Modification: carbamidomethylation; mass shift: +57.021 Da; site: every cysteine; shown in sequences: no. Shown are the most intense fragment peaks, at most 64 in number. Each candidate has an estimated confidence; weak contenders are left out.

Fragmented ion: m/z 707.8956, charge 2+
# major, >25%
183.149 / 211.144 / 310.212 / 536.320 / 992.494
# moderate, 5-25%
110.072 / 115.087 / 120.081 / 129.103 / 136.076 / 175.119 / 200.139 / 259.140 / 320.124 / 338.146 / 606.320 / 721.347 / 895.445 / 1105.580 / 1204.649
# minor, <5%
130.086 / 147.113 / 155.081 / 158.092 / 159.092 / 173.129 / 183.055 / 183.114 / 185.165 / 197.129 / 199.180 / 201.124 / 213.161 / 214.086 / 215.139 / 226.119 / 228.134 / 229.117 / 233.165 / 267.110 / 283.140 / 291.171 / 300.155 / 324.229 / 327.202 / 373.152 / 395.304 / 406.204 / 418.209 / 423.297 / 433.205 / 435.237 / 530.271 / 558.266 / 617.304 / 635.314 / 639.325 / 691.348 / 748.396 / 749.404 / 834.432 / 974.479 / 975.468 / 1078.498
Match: PLVLPGQAGFPYR (prob. 99%)
PTMs: none
Precursor error: -0.2 ppm
Intensity explained: 67%
Bond coverage: 7 of 12
Ions assigned:
992.49 y9
211.14 b2
310.21 b3
183.15 a2
120.08 imm(F)
175.12 y1
1105.58 y10
1204.65 y11
895.45 y8
136.08 imm(Y)
435.24 y3
283.14 internal PGQ
639.33 y5
185.17 internal LV-CO
558.27 internal PGQAGF
418.21 y3-NH3
395.30 a4
213.16 internal LV
158.09 y1-NH3
975.47 y9-NH3
423.30 b4
155.08 internal PG

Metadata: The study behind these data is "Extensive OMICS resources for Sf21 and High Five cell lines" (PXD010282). Species listed for the study: Spodoptera frugiperda and Trichoplusia ni. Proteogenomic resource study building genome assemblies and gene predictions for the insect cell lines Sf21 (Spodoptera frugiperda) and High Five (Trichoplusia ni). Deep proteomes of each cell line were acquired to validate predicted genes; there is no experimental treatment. The sample: strain: Sf21; material: cells; extract: tryptic peptides, high pH reversed-phase prefractionated; method: MaxQuant Andromeda peak list, HCD FTMS. Enzymatic digestion was performed using trypsin. Note that fragments of known charge are reported as if singly charged.